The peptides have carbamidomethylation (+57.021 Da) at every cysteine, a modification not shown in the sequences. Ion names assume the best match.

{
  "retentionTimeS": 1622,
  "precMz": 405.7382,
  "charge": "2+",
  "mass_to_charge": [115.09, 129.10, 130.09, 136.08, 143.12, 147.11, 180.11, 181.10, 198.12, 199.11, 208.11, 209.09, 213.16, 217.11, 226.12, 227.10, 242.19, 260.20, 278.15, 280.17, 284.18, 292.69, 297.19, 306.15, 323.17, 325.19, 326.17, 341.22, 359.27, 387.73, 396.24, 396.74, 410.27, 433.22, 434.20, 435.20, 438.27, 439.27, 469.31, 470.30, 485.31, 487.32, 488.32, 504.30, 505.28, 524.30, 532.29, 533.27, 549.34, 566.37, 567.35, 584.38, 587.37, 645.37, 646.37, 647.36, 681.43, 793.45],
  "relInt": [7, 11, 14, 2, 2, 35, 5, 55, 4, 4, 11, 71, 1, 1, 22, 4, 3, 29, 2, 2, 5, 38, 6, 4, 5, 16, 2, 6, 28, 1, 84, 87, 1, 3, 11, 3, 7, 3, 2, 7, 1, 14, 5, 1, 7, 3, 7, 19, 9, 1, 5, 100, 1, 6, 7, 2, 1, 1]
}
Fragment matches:
y1 +K	147.11
y2 +L	260.20
y3 +V	359.27
y4 +Q	487.32
y5 +P	584.38
y5^2	292.69
y6 +P	681.43
y6^2	341.22
b2 +QP	226.12
b3 +P	323.17
y1-H2O	129.10
y1-NH3	130.09
y2-H2O	242.19
y4-H2O	469.31
y4-NH3	470.30
y5-NH3	567.35
y5-NH3^2	284.18
b2-H2O	208.11
b2-NH3	209.09
b3-NH3	306.15
b4-H2O	433.22
b4-NH3	434.20
b5-H2O	532.29
b5-NH3	533.27
b6-H2O	645.37
a2	198.12
precursor-H2O^2	396.24
int. VL	213.16
int. PQV	325.19
int. PQVL	438.27
precursor-H2O^2 isotope	396.74
Proposed sequence: QPPQVLK as its M+1 isotope - 0.85; or Q[Deamidated]PPQVLK - 0.05
PTMs: none
Molecular formula: C37H64N10O10
Theoretical neutral mass: 808.4807 Da
Share of listed intensity explained: 83%
Order taken from the database: none

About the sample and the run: Organism of origin: Homo sapiens. Cleavage enzyme: trypsin. Precursors were fragmented using HCD.